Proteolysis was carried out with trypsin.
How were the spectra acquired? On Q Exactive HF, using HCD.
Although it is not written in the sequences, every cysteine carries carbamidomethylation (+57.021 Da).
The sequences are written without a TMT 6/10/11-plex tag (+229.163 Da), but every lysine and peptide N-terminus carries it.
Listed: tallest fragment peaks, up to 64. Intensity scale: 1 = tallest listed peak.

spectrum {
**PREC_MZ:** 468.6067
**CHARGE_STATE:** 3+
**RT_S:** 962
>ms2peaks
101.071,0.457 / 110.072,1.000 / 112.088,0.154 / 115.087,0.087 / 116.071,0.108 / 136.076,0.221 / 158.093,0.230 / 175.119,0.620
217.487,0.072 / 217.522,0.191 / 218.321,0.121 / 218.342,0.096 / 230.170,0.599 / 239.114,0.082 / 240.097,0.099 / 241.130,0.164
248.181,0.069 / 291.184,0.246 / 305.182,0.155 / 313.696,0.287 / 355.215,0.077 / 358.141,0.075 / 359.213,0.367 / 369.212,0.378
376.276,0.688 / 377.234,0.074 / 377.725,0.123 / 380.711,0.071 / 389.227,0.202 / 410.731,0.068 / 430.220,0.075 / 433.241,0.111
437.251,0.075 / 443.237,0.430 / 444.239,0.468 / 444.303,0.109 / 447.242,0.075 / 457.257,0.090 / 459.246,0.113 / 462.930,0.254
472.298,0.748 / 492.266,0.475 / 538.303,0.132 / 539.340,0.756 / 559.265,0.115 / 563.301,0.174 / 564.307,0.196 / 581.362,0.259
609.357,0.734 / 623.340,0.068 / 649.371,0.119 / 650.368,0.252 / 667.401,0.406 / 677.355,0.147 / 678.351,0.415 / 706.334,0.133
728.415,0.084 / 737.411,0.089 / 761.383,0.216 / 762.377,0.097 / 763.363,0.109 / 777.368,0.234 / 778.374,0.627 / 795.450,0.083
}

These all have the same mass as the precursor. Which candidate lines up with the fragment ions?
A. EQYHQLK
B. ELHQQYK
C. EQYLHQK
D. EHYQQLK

Best fit: B
Compare the matched b and y ions: 2 for A, 11 for B, 2 for C and 2 for D.

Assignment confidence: almost certain
Labelled peaks:
- 110.072: immonium H
- 539.340: y(2)
- 472.298: b(2)
- 609.357: b(3)
- 376.276: y(1)
- 230.170: intact tag
- 101.071: immonium Q
- 667.401: y(3)
- 369.212: b(4)²⁺
- 359.213: b(1)
- 581.362: a(3)
- 462.930: precursor-NH3³⁺
- 650.368: y(3)-NH3
- 136.076: immonium Y
- 305.182: b(3)²⁺
- 433.241: b(5)²⁺
- 444.303: a(2)
- 737.411: b(4)
- 795.450: y(4)